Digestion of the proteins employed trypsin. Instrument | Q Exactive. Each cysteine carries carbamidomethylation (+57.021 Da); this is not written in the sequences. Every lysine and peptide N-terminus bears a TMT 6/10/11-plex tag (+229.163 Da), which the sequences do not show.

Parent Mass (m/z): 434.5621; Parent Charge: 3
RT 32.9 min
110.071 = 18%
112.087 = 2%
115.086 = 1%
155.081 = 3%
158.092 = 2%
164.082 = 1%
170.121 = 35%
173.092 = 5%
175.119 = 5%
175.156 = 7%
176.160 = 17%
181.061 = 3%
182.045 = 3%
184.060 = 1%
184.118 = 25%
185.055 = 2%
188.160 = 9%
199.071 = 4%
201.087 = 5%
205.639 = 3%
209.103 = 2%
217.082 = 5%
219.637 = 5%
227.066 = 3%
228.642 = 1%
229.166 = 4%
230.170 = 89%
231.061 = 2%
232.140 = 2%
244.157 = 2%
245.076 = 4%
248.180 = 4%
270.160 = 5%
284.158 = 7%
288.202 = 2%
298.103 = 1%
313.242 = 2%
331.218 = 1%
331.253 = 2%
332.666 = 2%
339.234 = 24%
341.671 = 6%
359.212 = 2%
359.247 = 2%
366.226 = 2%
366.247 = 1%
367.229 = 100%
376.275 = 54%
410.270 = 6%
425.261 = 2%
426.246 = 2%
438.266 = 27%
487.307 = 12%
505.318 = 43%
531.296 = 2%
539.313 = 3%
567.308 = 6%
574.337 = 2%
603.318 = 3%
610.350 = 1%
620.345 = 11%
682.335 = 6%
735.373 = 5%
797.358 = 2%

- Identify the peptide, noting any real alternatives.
  * HAEDN[+0.9840]EK, probability 0.99

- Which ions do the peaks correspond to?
  110.07 -> imm H, 173.09 -> int AE-CO, 184.12 -> b(1)++, 201.09 -> int AE, 217.08 -> int ED-CO, 219.64 -> b(2)++, 227.07 -> int ED-H2O, 230.17 -> intact tag, 231.06 -> int DN[+0.9840], 244.16 -> y(2)-H2O++, 245.08 -> int ED, 284.16 -> b(3)++, 332.67 -> b(4)-H2O++, 339.23 -> a(1), 341.67 -> b(4)++, 359.25 -> y(1)-NH3, 367.23 -> b(1), 376.28 -> y(1), 410.27 -> a(2), 438.27 -> b(2), 487.31 -> y(2)-H2O, 505.32 -> y(2), 539.31 -> a(3), 567.31 -> b(3), 603.32 -> y(3)-NH3, 620.35 -> y(3), 682.34 -> b(4), 735.37 -> y(4), 797.36 -> b(5)

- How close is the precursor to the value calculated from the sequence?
  The calculated m/z is 434.5628, so the error is -1.5 ppm.

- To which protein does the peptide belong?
  Nucleolar protein 8 (NOL8, Q76FK4), residues 754 to 760.

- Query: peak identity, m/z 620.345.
  m/z 620.345 is y(3): the last 3 residues (NEK), charge 1+.